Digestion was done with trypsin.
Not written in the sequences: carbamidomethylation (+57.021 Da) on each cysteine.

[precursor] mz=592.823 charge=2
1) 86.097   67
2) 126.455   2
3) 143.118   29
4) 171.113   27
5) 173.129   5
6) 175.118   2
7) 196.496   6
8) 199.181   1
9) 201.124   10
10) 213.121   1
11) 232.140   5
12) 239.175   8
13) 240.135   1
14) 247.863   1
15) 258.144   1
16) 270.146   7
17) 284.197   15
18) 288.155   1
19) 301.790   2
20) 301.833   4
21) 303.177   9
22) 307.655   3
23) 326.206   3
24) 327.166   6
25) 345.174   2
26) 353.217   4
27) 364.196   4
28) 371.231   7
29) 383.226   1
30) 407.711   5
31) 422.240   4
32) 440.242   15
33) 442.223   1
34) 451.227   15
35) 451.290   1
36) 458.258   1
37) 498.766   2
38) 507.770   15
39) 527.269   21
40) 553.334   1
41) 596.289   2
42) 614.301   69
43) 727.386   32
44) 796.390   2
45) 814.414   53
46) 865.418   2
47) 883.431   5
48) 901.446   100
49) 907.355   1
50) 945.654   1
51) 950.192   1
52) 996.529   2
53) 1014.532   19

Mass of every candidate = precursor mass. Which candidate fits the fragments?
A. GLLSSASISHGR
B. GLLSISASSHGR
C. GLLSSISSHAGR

C: GLLSSISSHAGR. Counting the matched b and y ions gives 14 for A, 13 for B and 19 for C.

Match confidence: high, 99%
Peak assignments: 86.097 Imm-L/I, 143.118 a2, 171.113 b2, 173.129 int. LS-28, 175.118 y1, 201.124 int. LS, 232.140 y2, 270.146 int. LSS-18, 284.197 b3, 288.155 int. LSS, 303.177 y3, 307.655 y6^2, 353.217 b4-18, 364.196 y7^2, 371.231 b4, 407.711 y8^2, 440.242 y4, 442.223 y9-18^2, 451.227 y9^2, 458.258 b5, 498.766 y10-18^2, 507.770 y10^2, 527.269 y5, 553.334 b6-18, 596.289 y6-18, 614.301 y6, 727.386 y7, 814.414 y8, 883.431 y9-18, 901.446 y9, 996.529 y10-18, 1014.532 y10